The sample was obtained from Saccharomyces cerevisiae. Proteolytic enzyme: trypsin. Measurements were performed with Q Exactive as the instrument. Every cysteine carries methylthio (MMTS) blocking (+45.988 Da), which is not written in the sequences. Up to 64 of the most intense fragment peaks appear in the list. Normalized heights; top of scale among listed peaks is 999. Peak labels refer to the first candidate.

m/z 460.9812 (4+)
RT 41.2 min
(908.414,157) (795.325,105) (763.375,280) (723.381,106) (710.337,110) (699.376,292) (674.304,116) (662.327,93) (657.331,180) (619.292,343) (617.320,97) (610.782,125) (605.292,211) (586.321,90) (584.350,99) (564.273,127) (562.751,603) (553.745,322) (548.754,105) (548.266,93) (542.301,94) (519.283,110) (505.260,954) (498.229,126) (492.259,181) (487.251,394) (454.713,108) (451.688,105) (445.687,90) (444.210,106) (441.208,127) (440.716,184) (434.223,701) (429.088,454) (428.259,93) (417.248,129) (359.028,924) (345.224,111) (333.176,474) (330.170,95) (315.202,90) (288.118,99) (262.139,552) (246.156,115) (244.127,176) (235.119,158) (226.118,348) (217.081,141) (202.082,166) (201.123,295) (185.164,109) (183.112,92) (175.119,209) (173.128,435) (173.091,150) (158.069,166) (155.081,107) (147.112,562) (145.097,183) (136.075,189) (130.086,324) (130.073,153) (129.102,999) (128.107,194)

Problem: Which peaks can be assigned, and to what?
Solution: 147.112 y1 +K, 262.139 y2 +D, 333.176 y3 +A, 434.223 y4 +T, 505.260 y5 +A, 202.082 b2 +SN, 674.304 b6, 908.414 b8 +PH, 454.713 b8(2+), 498.229 b9(2+) +S, 562.751 b10(2+) +E, 619.292 b11(2+) +L, 129.102 y1-H2O, 130.086 y1-NH3, 244.127 y2-H2O, 487.251 y5-H2O, 586.321 y6-H2O, 441.208 b4-H2O, 553.745 b10-H2O(2+), 610.782 b11-NH3(2+), 145.097 int AT-CO, 155.081 int AT-H2O, 173.091 int AT, 217.081 int SE, 235.119 int PH, 288.118 int TAD, 564.273 int PHSEL

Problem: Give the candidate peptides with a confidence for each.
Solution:
* SNKETNPHSELVATADK, secure

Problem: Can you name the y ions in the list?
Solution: y1, y2, y3, y4 and y5.

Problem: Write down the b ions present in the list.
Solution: b2, b6, b8, b9, b10 and b11.

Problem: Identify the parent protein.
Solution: Protein SLA2 (SLA2, P33338), residues 740 to 756.